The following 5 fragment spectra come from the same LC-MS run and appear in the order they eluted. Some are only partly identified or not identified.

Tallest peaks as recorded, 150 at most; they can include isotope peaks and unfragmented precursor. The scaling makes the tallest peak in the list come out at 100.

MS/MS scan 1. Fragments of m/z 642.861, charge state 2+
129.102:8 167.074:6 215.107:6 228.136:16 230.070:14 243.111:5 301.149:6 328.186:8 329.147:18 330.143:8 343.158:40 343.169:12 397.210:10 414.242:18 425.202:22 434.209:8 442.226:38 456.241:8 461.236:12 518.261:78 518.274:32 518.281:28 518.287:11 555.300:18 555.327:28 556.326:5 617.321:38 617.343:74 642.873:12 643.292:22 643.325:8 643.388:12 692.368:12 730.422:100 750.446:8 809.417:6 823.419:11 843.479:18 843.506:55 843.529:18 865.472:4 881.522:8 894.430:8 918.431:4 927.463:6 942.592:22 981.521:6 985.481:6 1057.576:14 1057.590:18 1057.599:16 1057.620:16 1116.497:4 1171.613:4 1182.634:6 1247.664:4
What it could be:
1. INDVILVGGQTR (confidence 0.90)
Chemical formula: C55H97N17O18; Share of listed intensity explained: 47%; Backbone bonds with an ion: 7 of 11; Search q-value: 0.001; From protein: Chaperone protein DnaK (dnaK, Q4ZNP7); Taxon: Pseudomonas syringae
Peak assignments: 730.422 [y7], 617.343 [y6], 843.506 [y8], 343.158 [b3], 442.226 [b4], 518.274 [y5], 942.592 [y9], 425.202 [b4-NH3], 329.147 [NDV internal], 1057.599 [y10], 228.136 [b2], 642.873 [prec^2], 328.186 [DVI internal], 750.446 [b7-NH3], 881.522 [b9], 243.111 [GGQ internal]

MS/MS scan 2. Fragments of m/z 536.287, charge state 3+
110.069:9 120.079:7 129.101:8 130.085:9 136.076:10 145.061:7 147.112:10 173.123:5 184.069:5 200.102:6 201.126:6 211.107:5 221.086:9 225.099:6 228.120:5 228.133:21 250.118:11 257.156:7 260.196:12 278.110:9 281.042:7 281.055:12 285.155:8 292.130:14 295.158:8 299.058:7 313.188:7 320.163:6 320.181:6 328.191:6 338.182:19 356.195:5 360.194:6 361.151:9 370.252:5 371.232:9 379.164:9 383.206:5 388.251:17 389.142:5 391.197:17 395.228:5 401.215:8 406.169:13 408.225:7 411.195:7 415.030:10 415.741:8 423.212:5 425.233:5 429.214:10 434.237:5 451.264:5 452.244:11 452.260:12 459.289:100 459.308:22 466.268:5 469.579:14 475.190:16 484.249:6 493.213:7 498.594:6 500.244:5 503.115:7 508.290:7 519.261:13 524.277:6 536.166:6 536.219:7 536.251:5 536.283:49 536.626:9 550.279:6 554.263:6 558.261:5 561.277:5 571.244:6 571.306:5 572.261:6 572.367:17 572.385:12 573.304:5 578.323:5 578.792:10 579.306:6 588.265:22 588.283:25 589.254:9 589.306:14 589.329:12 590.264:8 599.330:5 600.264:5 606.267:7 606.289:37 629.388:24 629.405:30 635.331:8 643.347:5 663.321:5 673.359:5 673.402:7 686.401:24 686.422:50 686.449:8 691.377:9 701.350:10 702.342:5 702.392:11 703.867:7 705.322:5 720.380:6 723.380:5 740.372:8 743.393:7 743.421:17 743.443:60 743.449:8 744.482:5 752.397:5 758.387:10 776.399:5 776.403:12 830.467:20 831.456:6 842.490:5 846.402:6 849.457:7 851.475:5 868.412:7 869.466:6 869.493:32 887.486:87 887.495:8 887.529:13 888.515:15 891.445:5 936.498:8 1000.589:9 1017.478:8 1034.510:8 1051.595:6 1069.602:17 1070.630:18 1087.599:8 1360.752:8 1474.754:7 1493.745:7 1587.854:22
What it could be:
1. ISHLGYSFIHGTFK (confidence 0.90)
Chemical formula: C77H111N19O19; Share of listed intensity explained: 17%; Backbone bonds with an ion: 12 of 13; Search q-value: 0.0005; From protein: UPF0312 protein Psyr_0457 (Psyr_0457, Q4ZZ95); Taxon: Pseudomonas syringae
Peak assignments: 536.283 [prec^3], 338.182 [b3], 589.306 [y5], 469.579 [y12^3], 452.244 [y4], 702.392 [y6], 758.387 [b7], 136.076 [imm(Y)], 147.112 [y1], 578.792 [y10^2], 110.069 [imm(H)], 130.085 [y1-NH3], 936.498 [y8], 129.101 [y1-H2O], 295.158 [y5^2], 635.331 [y11^2], 740.372 [b7-H2O], 703.867 [y12^2], 1493.745 [y13], 849.457 [y7], 120.079 [imm(F)], 508.290 [b5], 831.456 [y7-H2O], 201.126 [b2], 550.279 [y9^2], 395.228 [y3], 434.237 [y4-H2O], 451.264 [b4], 571.306 [y5-H2O], 425.233 [y7^2]

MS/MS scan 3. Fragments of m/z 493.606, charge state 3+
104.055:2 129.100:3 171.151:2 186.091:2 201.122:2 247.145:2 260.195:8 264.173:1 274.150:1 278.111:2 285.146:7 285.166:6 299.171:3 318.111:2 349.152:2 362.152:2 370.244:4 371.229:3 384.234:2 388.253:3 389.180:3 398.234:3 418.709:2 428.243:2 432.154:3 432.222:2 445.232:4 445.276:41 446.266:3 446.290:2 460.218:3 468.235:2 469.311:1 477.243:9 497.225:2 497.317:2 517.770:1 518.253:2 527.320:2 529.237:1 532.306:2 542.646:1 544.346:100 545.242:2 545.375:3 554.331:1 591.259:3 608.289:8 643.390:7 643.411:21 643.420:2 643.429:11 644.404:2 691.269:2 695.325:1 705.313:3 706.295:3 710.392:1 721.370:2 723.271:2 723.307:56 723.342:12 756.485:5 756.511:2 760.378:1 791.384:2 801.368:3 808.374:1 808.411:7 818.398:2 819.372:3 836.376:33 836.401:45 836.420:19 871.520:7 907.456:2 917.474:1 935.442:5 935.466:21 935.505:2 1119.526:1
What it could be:
1. KYNAMDLVVGQLK (confidence 0.99)
Chemical formula: C66H111N17O19S; Share of listed intensity explained: 69%; Backbone bonds with an ion: 8 of 12; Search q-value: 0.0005
Peak assignments: 544.346 [y5], 723.307 [b6], 836.401 [b7], 445.276 [y4], 935.466 [b8], 643.411 [y6], 477.243 [b4], 608.289 [b5], 260.195 [y2], 871.520 [y8], 756.485 [y7], 370.244 [y7-NH3^2], 371.229 [y3-NH3], 460.218 [b4-NH3], 591.259 [b5-NH3], 129.100 [y1-H2O], 432.154 [NAMD internal], 388.253 [y3], 819.372 [b7-NH3], 706.295 [b6-NH3], 299.171 [GQL internal], 705.313 [b6-H2O], 389.180 [b3-NH3], 428.243 [y4-NH3], 318.111 [AMD internal], 349.152 [YNA internal], 818.398 [b7-H2O], 278.111 [YN internal], 468.235 [b8^2], 527.320 [y5-NH3], 418.709 [b7^2], 362.152 [b6^2], 104.055 [imm(M)], 264.173 [a2], 274.150 [b2-H2O], 517.770 [b9^2]

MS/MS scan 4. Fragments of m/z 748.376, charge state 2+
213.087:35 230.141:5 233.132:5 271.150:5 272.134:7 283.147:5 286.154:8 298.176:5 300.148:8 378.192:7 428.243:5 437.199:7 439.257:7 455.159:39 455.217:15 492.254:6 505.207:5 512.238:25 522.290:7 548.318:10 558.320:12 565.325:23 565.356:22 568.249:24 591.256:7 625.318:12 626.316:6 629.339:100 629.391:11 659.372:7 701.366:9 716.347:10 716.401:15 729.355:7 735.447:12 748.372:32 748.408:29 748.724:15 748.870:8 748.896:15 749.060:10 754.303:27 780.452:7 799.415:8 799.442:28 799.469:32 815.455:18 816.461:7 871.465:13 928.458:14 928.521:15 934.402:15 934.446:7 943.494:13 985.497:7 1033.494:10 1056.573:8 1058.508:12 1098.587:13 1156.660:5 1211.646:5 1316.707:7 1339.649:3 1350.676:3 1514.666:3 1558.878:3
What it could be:
1. [Gln->pyro-Glu]-QMPDLEGLPPM[Oxidation]LR (confidence 0.90)
Chemical formula: C65H106N16O20S2; Share of listed intensity explained: 27%; Backbone bonds with an ion: 5 of 12; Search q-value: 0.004
Peak assignments: 629.339 [y5], 455.159 [b4], 799.442 [y7], 754.303 [b7], 568.249 [b5], 625.318 [PDLEGL internal], 735.447 [y7-CH4SO]

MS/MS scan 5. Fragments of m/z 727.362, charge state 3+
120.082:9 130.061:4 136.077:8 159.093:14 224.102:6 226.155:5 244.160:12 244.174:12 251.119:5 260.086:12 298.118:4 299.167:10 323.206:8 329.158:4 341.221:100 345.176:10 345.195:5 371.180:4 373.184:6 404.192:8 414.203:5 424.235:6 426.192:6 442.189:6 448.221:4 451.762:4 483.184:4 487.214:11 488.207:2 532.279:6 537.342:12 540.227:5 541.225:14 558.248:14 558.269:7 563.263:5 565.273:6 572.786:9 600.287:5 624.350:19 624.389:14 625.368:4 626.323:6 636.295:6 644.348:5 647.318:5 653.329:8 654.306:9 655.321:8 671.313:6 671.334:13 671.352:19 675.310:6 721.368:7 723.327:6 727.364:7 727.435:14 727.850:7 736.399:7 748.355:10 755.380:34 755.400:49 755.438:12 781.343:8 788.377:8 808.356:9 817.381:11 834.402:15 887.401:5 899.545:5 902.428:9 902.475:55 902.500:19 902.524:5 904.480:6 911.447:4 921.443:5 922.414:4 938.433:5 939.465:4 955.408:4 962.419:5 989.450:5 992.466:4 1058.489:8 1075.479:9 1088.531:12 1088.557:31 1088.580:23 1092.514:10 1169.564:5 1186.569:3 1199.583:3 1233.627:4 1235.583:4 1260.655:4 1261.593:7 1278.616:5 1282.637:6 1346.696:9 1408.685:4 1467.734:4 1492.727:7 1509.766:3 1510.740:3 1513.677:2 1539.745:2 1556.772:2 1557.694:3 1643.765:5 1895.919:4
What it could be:
1. SGDINAIYNKWFM[Oxidation]SPVPPK (confidence 0.50)
2. SGDINAIYNKW[Oxidation]FMSPVPPK (confidence 0.40)
These differ only in where the modification sits.
From protein: Amino acid ABC transporter substrate-binding protein (BW686_00975, A0A244EXM6); Taxon: Pseudomonas syringae
Peak assignments for the leading candidate: 341.221 [y3], 755.380 [y12^2], 834.402 [b8], 558.248 [b6], 541.225 [b6-NH3], 159.093 [imm(W)], 671.334 [b7], 537.342 [y5], 260.086 [b3], 487.214 [b5], 817.381 [b8-NH3], 654.306 [b7-NH3], 1346.696 [y11], 120.082 [imm(F)], 323.206 [y3-H2O], 136.077 [imm(Y)], 653.329 [b7-H2O], 721.368 [prec-H2O^3], 727.364 [prec^3], 1492.727 [y12-NH3], 904.480 [y15^2], 226.155 [y2-H2O], 1643.765 [b14], 911.447 [b16-H2O^2], 1509.766 [y12]

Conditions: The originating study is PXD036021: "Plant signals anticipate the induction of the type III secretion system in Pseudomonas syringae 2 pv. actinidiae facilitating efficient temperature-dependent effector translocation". Biological source: Pseudomonas syringae. Secretome of Pseudomonas syringae pv. actinidiae biovar 3 was compared after 24 h in hrp-inducing minimal medium with or without kiwifruit or tomato leaf extract. The study asks how plant signals and temperature affect type III secretion and protein secretion. The peptides result from digestion with trypsin. The mass spectrometer was TripleTOF 5600.